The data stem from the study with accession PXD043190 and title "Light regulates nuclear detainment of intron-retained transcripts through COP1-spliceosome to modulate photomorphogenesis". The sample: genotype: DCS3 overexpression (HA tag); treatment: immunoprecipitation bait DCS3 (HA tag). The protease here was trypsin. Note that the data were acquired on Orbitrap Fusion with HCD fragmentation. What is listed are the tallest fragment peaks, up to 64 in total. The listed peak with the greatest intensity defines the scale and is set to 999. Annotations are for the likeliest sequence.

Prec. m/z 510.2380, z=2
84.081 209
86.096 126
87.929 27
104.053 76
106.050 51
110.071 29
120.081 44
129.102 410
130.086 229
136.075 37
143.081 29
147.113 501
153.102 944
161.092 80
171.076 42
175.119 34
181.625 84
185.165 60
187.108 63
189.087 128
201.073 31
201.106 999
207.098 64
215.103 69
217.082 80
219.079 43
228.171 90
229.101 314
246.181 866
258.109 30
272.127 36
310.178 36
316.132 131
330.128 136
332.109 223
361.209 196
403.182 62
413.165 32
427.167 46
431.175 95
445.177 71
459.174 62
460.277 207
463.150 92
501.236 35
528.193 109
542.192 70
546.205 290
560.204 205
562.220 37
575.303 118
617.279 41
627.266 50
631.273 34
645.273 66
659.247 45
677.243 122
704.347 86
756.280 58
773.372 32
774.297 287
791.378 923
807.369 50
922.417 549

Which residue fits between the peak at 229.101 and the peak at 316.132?
The gap comes to 87.031. The residue that fits is serine (S), residue mass 87.032.

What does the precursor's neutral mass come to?
Evaluating 2 × (m/z − 1.00728) gives 1018.461 Da.

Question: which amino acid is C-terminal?
Lysine [K].

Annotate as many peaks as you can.
147.113 = y1 +K, 246.181 = y2 +V, 361.209 = y3 +D, 460.277 = y4 +V, 575.303 = y5 +D, 704.347 = y6 +E, 791.378 = y7 +S, 922.417 = y8 +M, 229.101 = b2 +PM, 316.132 = b3 +S, 445.177 = b4 +E, 560.204 = b5 +D, 774.297 = b7 +VD, 129.102 = y1-H2O, 130.086 = y1-NH3, 228.171 = y2-H2O, 773.372 = y7-H2O, 427.167 = b4-H2O, 542.192 = b5-H2O, 756.280 = b7-H2O, 201.106 = a2, 501.236 = precursor-H2O++, 187.108 = int DV-CO, 189.087 = int SE-CO, 215.103 = int DV, 217.082 = int SE, 219.079 = int MS, 330.128 = int DVD, 332.109 = int SED, 431.175 = int SEDV, 459.174 = int EDVD, 463.150 = int MSED, 84.081 = immonium K-NH3, 104.053 = immonium M

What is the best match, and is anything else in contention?
PMSEDVDVK
Reliability: secure, 99%

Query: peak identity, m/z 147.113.
m/z: 147.113 | Ion: y1 | Description: the last residue (K), charge 1+

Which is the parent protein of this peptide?
ATP-dependent zinc metalloprotease FTSH 11, chloroplastic/mitochondrial (FTSH11, Q9FGM0), residues 545 to 553 (not unique: other genes encoding it, 2).

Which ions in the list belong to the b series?
b2, b3, b4, b5 and b7.

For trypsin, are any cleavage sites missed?
None were missed.